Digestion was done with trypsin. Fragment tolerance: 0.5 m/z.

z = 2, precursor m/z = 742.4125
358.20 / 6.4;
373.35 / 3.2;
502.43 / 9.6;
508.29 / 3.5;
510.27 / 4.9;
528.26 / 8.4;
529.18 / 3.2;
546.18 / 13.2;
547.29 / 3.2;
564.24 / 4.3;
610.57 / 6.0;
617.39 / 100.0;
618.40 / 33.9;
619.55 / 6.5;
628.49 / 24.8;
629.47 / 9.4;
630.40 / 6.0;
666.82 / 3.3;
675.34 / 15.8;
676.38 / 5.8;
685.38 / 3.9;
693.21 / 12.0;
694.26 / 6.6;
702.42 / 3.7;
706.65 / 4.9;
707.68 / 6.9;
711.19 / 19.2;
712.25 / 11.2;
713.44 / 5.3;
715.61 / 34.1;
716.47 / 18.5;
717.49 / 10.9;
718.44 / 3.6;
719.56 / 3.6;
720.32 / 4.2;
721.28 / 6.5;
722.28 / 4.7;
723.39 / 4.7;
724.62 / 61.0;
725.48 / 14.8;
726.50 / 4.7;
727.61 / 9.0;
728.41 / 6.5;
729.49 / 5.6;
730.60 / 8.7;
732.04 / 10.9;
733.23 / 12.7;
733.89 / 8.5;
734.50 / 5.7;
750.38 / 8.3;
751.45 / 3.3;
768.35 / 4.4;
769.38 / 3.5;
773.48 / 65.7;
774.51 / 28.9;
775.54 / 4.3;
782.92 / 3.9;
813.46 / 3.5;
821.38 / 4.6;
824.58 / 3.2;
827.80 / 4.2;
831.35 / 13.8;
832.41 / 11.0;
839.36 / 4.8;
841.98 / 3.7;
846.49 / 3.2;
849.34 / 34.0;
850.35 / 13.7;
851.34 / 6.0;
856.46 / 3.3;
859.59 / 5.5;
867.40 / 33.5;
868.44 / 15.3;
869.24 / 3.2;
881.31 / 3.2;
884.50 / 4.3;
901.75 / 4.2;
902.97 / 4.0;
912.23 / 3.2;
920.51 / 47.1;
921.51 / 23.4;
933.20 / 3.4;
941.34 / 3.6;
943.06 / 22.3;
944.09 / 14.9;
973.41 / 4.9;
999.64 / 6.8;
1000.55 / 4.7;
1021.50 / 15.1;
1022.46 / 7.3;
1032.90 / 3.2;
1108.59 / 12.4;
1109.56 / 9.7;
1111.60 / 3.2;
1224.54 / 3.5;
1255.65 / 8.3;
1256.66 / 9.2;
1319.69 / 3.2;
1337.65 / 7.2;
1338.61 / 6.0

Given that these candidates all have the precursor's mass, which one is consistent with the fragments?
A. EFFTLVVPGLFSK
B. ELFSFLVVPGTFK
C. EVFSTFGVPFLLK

Option C.

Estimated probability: 99%
Fragment assignments: 358.20 is b3-H2O, 373.35 is y3, 502.43 is y9-H2O^2 or y4-H2O, 546.18 is b5-H2O, 547.29 is b5-H2O 13C, 564.24 is b5, 617.39 is y5, 618.40 is y5 13C, 628.49 is y11^2, 693.21 is b6-H2O, 694.26 is b6-H2O 13C, 711.19 is b6, 712.25 is b6 13C, 716.47 is y6, 717.49 is y6 13C, 733.23 is prec-H2O^2, 750.38 is b7-H2O, 751.45 is b7-H2O 13C, 768.35 is b7, 773.48 is y7, 774.51 is y7 13C, 839.36 is a8, 849.34 is b8-H2O, 850.35 is b8-H2O 13C, 867.40 is b8, 868.44 is b8 13C, 920.51 is y8, 921.51 is y8 13C, 1021.50 is y9, 1022.46 is y9 13C, 1108.59 is y10, 1109.56 is y10 13C, 1111.60 is b10, 1224.54 is b11, 1255.65 is y11, 1319.69 is b12-H2O, 1337.65 is b12, 1338.61 is b12 13C